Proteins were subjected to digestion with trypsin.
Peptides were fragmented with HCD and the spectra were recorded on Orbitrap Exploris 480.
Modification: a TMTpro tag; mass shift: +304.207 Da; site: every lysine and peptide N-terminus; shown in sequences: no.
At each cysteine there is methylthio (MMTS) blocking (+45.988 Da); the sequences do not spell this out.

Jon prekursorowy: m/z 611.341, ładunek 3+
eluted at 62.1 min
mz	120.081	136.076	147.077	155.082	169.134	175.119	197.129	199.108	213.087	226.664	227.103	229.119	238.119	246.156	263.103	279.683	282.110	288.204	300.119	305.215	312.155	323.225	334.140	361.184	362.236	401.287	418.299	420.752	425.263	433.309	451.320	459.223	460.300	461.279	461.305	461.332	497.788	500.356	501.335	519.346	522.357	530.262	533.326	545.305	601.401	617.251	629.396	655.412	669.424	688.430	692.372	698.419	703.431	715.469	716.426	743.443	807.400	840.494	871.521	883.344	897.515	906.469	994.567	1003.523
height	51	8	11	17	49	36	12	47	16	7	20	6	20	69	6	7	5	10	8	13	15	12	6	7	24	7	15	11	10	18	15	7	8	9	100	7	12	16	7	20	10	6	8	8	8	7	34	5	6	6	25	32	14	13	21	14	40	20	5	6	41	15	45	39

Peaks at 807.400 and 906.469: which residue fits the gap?
A gap of 99.069 fits valine (V), residue mass 99.068.

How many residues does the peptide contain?
Residues: 15.

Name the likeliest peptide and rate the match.
GVPASLPVDFAIDAR (prob. 99%)

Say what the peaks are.
461.305 → b2
246.156 → y2
120.081 → Imm-F
169.134 → internal VP-CO
807.400 → y7
1003.523 → y9
175.119 → y1
629.396 → b4
698.419 → b5-H2O
692.372 → y6
362.236 → b1
716.426 → b5
433.309 → a2
312.155 → internal PVD
906.469 → y8
305.215 → whole tag
197.129 → internal VP
545.305 → y5
601.401 → a4
459.223 → internal PVDF
361.184 → y3
530.262 → internal PVDFA
688.430 → a5
334.140 → internal DFA
263.103 → internal DF
229.119 → internal ID

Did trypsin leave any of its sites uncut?
No site was missed.